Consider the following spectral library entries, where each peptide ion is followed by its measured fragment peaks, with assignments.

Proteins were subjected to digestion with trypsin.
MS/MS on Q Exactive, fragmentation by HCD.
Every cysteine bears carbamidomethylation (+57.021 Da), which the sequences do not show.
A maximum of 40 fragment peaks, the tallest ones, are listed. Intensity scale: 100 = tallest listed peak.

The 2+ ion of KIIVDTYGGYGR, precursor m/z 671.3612
ion 129.1025: 100
ion 136.0759: 4 (immonium Y)
ion 147.1129: 5
ion 158.0928: 2 (y1-NH3)
ion 175.1192: 5 (y1)
ion 183.1495: 7
ion 185.1288: 3
ion 185.1650: 10 (internal IV-CO)
ion 197.1651: 35
ion 199.1806: 5 (internal II-CO)
ion 201.1241: 3
ion 213.1598: 9 (internal IV)
ion 214.1914: 9 (a2)
ion 224.1759: 9 (b2-H2O)
ion 225.1596: 7 (b2-NH3)
ion 227.1759: 4 (internal II)
ion 242.1864: 12 (b2)
ion 260.1972: 8
ion 300.1559: 19
ion 320.2335: 3
ion 327.2760: 8 (a3)
ion 337.2600: 10 (b3-H2O)
ion 338.2455: 3 (b3-NH3)
ion 347.2292: 7
ion 355.2703: 11 (b3)
ion 373.2818: 4
ion 385.2451: 7
ion 395.2663: 6
ion 413.2356: 14
ion 426.3438: 5 (a4)
ion 452.2275: 3 (y4)
ion 454.3390: 5 (b4)
ion 460.3130: 6
ion 492.2204: 3 (y5-NH3)
ion 509.2471: 11 (y5)
ion 773.3578: 40 (y7)
ion 888.3849: 37 (y8)
ion 987.4530: 49 (y9)
ion 1100.5371: 74 (y10)
ion 1213.6213: 18 (y11)
Confidence: 99%